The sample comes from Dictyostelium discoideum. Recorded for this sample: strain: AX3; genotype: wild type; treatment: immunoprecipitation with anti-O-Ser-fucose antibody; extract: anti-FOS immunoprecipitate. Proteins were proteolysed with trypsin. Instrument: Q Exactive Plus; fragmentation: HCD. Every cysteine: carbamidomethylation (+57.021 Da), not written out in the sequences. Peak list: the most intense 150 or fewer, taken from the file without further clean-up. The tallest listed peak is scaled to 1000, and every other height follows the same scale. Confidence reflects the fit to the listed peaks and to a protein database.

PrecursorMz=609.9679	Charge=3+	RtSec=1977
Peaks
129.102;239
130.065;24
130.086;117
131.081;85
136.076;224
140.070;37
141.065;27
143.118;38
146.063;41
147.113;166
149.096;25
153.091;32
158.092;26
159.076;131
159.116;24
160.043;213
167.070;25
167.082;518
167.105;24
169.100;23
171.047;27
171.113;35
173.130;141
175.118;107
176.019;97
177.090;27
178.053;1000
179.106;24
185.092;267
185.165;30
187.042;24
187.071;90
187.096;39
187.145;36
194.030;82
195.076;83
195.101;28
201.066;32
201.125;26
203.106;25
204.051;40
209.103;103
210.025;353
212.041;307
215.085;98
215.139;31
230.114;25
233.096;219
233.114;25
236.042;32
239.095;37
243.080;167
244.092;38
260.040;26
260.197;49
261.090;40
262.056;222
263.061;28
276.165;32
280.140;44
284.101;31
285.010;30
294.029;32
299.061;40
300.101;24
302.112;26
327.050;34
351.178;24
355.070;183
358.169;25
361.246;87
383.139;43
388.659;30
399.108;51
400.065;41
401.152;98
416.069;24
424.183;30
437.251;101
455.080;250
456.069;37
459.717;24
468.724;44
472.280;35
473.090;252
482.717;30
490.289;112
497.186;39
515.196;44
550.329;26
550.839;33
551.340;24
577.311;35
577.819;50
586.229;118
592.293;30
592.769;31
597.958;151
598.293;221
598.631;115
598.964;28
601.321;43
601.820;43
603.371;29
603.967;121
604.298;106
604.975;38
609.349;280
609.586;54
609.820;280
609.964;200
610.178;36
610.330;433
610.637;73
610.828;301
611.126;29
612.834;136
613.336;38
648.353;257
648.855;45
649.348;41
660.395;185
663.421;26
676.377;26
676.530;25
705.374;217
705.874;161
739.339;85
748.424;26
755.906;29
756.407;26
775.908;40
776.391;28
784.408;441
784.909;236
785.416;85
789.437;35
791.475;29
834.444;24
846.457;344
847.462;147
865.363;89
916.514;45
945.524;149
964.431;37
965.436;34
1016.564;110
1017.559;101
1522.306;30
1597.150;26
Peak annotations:
147.113 y1
260.197 y2
361.246 y3
490.289 y4
603.371 y5
660.395 y6
789.437 y7
846.457 y8
945.524 y9
1016.564 y10
577.311 y11++
612.834 y12++
648.353 y13++
705.374 y14++
755.906 y15++
784.408 y16++
261.090 b2
129.102 y1-H2O
130.086 y1-NH3
472.280 y4-H2O
243.080 b2-H2O
300.101 b3-H2O
401.152 b4-H2O
515.196 b5-H2O
586.229 b6-H2O
865.363 b9-H2O
964.431 b10-H2O
482.717 b10-H2O++
233.096 a2
603.967 precursor-H2O+++
244.092 internal-GEG
280.140 internal-AAH
351.178 internal-AAHA
577.819 y11++ 13C
604.298 precursor-H2O+++ 13C
613.336 y12++ 13C
648.855 y13++ 13C
705.874 y14++ 13C
756.407 y15++ 13C
784.909 y16++ 13C
785.416 y16++ 13C2
847.462 y8 13C
965.436 b10-H2O 13C
1017.559 y10 13C
Best match: EMGTNAAHAVGEGIETLK
How sure: very high
Mods: none | Chemical formula: C76H126N22O28S | Calculated mass: 1826.8833 Da | Precursor neutral mass: 1826.882 Da | Stretches of unproven order: E1-M2